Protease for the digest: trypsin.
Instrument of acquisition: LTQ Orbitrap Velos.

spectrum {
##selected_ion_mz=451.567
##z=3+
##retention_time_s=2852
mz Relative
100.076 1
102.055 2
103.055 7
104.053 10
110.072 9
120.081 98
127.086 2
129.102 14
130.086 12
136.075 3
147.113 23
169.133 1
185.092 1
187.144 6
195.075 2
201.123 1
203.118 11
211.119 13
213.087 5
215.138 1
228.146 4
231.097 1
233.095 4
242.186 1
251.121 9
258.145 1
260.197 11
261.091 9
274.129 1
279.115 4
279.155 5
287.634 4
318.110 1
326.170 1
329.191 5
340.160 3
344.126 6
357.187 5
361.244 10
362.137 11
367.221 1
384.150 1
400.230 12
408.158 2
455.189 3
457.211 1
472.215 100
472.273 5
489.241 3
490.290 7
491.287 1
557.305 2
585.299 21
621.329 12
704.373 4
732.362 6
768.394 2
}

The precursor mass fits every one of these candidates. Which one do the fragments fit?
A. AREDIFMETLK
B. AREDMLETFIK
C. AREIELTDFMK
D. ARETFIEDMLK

It is A, AREDIFMETLK. b and y ions matched in the spectrum: 11 for A, 5 for B, 3 for C and 4 for D.

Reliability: 0.99
Assignments:
ion	m/z
y1	147.113
y2	260.197
y3	361.244
y4	490.290
y5	621.329
y6	768.394
b2	228.146
b3	357.187
b4	472.215
b5	585.299
b6	732.362
y1-H2O	129.102
y1-NH3	130.086
y2-H2O	242.186
y4-H2O	472.273
b2-NH3	211.119
b3-NH3	340.160
b4-NH3	455.189
a3	329.191
a5	557.305
a6	704.373
int(TL-CO)	187.144
int(ET-H2O)	213.087
int(TL)	215.138
int(ET)	231.097
int(ME-CO)	233.095
int(FM-CO)	251.121
int(ME)	261.091
int(FM)	279.115
int(MET-H2O)	344.126
int(MET)	362.137
int(FME)	408.158
imm. E	102.055
imm. M	104.053
imm. F	120.081